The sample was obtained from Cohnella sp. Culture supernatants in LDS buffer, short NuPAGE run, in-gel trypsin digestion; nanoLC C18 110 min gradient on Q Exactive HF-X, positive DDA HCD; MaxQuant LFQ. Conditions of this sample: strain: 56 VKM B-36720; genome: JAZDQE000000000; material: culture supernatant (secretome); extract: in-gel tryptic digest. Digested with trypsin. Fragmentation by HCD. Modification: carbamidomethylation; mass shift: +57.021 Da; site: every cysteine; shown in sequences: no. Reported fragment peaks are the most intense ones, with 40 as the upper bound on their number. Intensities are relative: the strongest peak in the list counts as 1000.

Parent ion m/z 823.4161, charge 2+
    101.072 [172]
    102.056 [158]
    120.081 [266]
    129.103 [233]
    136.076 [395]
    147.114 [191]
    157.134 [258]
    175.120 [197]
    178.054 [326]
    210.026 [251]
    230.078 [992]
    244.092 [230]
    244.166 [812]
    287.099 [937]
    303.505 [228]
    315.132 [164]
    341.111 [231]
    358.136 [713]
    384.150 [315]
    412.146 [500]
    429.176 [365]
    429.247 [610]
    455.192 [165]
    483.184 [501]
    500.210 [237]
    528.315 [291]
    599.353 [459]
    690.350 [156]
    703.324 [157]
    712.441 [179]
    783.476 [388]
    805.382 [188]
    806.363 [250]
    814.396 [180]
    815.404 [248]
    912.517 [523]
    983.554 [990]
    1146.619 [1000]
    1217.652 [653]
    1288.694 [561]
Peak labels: 147.114 [y1 +K] | 244.166 [y2 +P] | 429.247 [y4 +GQ] | 528.315 [y5 +V] | 599.353 [y6 +A] | 712.441 [y7 +L] | 783.476 [y8 +A] | 912.517 [y9 +E] | 983.554 [y10 +A] | 1146.619 [y11 +Y] | 1217.652 [y12 +A] | 1288.694 [y13 +A] | 230.078 [b2 +ND] | 287.099 [b3 +G] | 358.136 [b4 +A] | 429.176 [b5 +A] | 500.210 [b6 +A] | 129.103 [y1-H2O] | 341.111 [b4-NH3] | 412.146 [b5-NH3] | 483.184 [b6-NH3] | 244.092 [int. DGA] | 315.132 [int. DGAA] | 101.072 [Imm-Q] | 102.056 [Imm-E] | 136.076 [Imm-Y]
Putative peptide: NDGAAAYAEALAVGQPK (confident)
Modified residues: none | Molecular formula: C71H112N20O25 | Monoisotopic mass: 1644.8107 Da | Mass error: +4.2 ppm | Intensity explained: 80% | Cleavages seen: 14 of 16 | Neutral mass: 1644.818 Da | Order not shown by the fragments: N1-D2, G14-Q15